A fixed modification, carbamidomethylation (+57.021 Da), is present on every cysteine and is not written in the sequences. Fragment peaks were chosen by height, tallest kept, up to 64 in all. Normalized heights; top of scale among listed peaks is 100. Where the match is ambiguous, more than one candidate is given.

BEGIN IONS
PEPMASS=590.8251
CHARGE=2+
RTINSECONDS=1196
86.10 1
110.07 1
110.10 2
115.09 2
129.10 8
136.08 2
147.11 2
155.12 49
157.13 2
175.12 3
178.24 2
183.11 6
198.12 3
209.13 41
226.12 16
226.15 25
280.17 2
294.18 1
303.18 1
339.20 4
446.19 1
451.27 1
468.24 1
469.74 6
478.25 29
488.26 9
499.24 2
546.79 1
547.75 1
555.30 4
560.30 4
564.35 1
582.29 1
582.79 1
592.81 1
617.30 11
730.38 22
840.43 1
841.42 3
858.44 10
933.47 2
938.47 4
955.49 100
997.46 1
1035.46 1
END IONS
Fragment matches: {"175.12": "y1", "303.18": "y2", "488.26": "y4", "617.30": "y5", "730.38": "y6", "858.44": "y7", "955.49": "y8", "478.25": "y8++", "226.15": "b2", "451.27": "b4", "564.35": "b5", "840.43": "y7-H2O", "841.42": "y7-NH3", "938.47": "y8-NH3", "469.74": "y8-NH3++", "209.13": "b2-NH3", "198.12": "int PQ-CO", "226.12": "int PQ", "339.20": "int PQI", "468.24": "int PQIE", "86.10": "imm. L/I"}
Interpretation: (+26.02)-AKPQIEANQR (55%)

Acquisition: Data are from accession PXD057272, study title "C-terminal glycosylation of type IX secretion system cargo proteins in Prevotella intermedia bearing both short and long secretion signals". Sampled organism(s): Prevotella intermedia ATCC 25611 = DSM 20706. Recorded for this sample: strain: ATCC 25611; medium: brain-heart infusion and tryptic soy broth with hemin, vitamin K and cysteine; time: 24 h growth. The proteins underwent trypsin digestion. Instrument: Orbitrap Fusion Lumos.